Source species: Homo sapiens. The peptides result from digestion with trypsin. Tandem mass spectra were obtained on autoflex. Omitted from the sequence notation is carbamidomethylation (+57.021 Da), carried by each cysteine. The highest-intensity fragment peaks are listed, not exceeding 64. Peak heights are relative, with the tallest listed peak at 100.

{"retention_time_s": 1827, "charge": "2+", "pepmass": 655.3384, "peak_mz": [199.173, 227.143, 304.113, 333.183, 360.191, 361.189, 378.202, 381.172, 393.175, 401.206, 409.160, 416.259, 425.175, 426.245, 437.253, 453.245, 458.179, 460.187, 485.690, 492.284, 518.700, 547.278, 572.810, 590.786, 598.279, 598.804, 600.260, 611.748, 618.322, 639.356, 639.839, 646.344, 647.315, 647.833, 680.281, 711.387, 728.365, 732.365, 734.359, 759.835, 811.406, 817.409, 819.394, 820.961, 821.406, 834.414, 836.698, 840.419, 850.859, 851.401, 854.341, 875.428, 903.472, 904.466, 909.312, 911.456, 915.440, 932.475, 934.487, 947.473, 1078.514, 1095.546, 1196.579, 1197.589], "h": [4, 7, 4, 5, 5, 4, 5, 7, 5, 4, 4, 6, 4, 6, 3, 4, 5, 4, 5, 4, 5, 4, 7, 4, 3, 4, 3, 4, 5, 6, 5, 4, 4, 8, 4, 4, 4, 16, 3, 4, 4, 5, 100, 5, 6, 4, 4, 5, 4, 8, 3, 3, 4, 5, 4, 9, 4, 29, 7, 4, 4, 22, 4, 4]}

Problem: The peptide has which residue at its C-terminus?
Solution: Residue: arginine (R).

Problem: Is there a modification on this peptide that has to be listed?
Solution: No modifications to list.

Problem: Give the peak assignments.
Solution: y(3) +LQR (416.259); y(5) +SD (618.322); y(6) +N (732.365); y(7) +S (819.394); y(8) +I (932.475); y(9) +Y (1095.546); y(10) +T (1196.579); y(10)^2 (598.804); b(3) +ITY (378.202); y(8)-NH3 (915.440); y(9)-NH3 (1078.514); b(3)-H2O (360.191); p-H2O^2 (646.344); y(10) M+1 (1197.589)

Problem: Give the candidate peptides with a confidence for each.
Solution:
#1 ITYISNSDLQR (prob. 0.99)

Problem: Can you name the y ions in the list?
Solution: y3, y5, y6, y7, y8, y9 and y10.

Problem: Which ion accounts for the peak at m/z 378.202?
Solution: Assignment for m/z 378.202: b(3), i.e. the first 3 residues (ITY), charge 1+.